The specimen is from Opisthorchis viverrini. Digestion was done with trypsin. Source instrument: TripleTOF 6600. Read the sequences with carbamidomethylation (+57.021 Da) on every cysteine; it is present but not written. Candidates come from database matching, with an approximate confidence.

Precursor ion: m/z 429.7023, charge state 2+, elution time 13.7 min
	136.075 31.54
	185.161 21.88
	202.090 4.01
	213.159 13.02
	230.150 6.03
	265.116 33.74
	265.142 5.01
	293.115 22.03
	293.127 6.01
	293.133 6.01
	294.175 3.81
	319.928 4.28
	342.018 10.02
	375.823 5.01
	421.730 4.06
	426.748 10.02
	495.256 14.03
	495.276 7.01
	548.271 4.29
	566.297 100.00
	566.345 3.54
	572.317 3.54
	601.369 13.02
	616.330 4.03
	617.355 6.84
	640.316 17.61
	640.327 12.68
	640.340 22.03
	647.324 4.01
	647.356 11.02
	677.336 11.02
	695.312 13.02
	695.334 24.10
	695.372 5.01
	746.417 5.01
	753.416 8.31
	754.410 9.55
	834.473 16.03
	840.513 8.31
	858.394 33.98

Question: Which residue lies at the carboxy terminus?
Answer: K, lysine.

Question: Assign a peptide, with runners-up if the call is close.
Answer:
1) YEASNFK [99%]

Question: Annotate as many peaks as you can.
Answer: y_2 = 294.175; y_4 = 495.256; y_5 = 566.297; y_6 = 695.334; b_2 = 293.115; y_5-18 = 548.271; y_6-18 = 677.336; a_2 = 265.116; parent = 858.394; immonium Y = 136.075

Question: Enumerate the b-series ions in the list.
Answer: b2.

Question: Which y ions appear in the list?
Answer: y2, y4, y5 and y6.